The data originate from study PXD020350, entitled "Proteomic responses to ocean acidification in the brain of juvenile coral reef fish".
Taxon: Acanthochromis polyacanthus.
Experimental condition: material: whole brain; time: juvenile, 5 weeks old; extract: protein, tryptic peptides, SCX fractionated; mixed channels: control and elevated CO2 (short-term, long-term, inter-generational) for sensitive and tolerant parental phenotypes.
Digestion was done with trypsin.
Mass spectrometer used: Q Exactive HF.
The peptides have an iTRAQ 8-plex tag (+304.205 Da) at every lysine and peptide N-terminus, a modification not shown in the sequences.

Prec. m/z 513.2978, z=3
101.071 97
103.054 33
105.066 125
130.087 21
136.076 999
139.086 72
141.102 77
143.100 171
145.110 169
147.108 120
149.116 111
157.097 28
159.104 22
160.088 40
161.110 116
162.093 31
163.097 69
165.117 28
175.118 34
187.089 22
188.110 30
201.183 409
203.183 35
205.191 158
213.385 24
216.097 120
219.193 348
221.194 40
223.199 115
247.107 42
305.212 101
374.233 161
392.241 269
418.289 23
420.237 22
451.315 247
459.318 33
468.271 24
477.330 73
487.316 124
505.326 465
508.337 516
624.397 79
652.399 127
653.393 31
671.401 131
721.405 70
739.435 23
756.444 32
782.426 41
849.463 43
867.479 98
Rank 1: SLFSQYGK (high)
Theoretical neutral mass: 1536.8762 Da
Precursor mass error: -3.0 ppm
Cleavages seen: 7 of 7
Order taken from the database: none
Matched peaks:
136.076 → imm(Y)
508.337 → y2
505.326 → b2
392.241 → b1
451.315 → y1
671.401 → y3
652.399 → b3
487.316 → b2-H2O
216.097 → internal SQ
305.212 → intact tag
867.479 → b5
101.071 → imm(Q)
624.397 → a3
477.330 → a2
721.405 → b4-H2O
849.463 → b5-H2O
782.426 → y4-NH3
653.393 → y3-H2O
739.435 → b4